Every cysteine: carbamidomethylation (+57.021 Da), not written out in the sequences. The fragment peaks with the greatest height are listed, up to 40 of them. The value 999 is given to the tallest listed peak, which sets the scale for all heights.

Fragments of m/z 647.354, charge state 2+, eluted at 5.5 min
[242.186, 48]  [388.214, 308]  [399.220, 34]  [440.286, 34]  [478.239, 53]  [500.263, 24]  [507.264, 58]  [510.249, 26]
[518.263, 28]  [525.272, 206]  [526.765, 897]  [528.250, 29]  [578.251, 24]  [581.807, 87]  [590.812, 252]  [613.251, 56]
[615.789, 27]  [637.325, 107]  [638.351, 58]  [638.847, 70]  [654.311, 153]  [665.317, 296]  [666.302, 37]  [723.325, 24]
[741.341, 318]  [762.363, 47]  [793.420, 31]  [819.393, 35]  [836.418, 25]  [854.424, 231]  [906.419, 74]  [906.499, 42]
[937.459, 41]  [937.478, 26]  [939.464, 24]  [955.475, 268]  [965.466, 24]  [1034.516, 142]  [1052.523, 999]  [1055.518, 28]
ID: IKPTISEHPGSK (confidence 99%)
Chemical formula: C57H96N16O18 | Monoisotopic mass: 1292.7089 Da | Intensity explained: 88% | Bond coverage: 8 of 11
Fragment annotation:
mz,ion
242.19,b2
388.21,y4
399.22,int PTIS
440.29,b4
478.24,y9 2+
507.26,y5-H2O
525.27,y5
526.77,y10 2+
581.81,y11-H2O 2+
590.81,y11 2+
638.35,p-H2O 2+
638.85,p-NH3 2+
654.31,y6
665.32,int PTISEH
723.33,y7-H2O
741.34,y7
836.42,y8-H2O
854.42,y8
906.50,b8
937.46,y9-H2O
955.48,y9
1034.52,y10-H2O
1052.52,y10

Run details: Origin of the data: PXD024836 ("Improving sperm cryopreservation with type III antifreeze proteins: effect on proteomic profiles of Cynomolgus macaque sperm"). Conditions of this sample: organism: Macaca fascicularis; material: sperm. Proteolytic enzyme: trypsin. Instrument: timsTOF Pro.